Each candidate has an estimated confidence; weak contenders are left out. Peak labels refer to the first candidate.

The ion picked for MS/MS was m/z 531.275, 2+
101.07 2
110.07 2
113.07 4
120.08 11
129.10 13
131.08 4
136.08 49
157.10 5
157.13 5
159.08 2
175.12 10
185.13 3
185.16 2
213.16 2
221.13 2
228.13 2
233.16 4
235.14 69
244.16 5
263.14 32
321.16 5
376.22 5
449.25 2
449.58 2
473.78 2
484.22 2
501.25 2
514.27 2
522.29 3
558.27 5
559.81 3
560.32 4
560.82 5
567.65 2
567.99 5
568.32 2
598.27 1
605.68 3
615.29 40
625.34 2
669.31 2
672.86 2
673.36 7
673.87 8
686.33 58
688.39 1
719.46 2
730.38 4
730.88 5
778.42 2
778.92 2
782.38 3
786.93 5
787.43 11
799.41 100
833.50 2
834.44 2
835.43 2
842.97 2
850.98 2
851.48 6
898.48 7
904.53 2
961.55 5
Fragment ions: y1 +R at 175.12; y3 +YY at 501.25; y4 +G at 558.27; y5 +G at 615.29; y6 +A at 686.33; y7 +L at 799.41; y8 +V at 898.48; b2 +YV at 263.14; b3 +L at 376.22; y2-NH3 at 321.16; y3-NH3 at 484.22; y7-NH3 at 782.38; a2 at 235.14; LA-CO internal at 157.13; LA internal at 185.13; VL-CO internal at 185.16; VL internal at 213.16; imm Y at 136.08
Proposed sequence: YVLAGGYYR - 99%
Mods: none
Formula: C51H72N12O13
Cleavages seen: 7 of 8
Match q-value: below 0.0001
Taxon: Akkermansia muciniphila
Order taken from the database: none

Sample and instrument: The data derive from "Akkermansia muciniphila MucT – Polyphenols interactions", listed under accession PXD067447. The sample comes from Akkermansia muciniphila ATCC BAA-835. The digest was prepared with trypsin. Mass spectrometer Orbitrap Exploris 480, fragmentation HCD.